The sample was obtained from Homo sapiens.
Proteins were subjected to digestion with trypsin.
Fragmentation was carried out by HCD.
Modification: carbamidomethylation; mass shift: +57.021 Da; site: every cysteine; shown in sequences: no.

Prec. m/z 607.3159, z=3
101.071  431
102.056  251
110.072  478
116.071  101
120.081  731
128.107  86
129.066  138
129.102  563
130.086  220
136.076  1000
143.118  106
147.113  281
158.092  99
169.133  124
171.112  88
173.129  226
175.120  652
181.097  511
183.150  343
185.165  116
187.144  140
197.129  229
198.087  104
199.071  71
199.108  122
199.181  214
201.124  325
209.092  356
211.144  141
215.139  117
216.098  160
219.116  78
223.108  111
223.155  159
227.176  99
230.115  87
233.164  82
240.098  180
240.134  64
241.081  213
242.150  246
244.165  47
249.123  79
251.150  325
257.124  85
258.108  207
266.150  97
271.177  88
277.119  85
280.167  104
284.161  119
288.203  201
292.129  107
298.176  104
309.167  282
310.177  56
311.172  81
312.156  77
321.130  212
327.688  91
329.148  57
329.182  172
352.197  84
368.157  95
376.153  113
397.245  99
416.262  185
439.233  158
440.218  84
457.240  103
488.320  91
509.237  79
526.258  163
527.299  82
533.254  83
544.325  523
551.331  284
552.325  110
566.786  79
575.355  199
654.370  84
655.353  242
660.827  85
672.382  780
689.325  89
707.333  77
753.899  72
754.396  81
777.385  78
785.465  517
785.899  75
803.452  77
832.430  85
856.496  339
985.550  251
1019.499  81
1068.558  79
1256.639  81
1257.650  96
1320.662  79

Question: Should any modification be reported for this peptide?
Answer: No, none.

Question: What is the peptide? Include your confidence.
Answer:
  QSLQSYQEALQQQIR [0.99]

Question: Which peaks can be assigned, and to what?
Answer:
175.120 y1 +R
288.203 y2 +I
416.262 y3 +Q
544.325 y4 +Q
672.382 y5 +Q
785.465 y6 +L
856.496 y7 +A
985.550 y8 +E
216.098 b2 +QS
329.182 b3 +L
457.240 b4 +Q
707.333 b6 +SY
158.092 y1-NH3
271.177 y2-NH3
527.299 y4-NH3
655.353 y5-NH3
198.087 b2-H2O
199.071 b2-NH3
311.172 b3-H2O
312.156 b3-NH3
439.233 b4-H2O
440.218 b4-NH3
526.258 b5-H2O
689.325 b6-H2O
101.071 a1
329.148 QEA internal
102.056 E immonium
136.076 Y immonium

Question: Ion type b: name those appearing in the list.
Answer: b2, b3, b4 and b6.

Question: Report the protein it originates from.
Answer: Centrosome and spindle pole-associated protein 1 (CSPP1, Q1MSJ5), residues 627 to 641.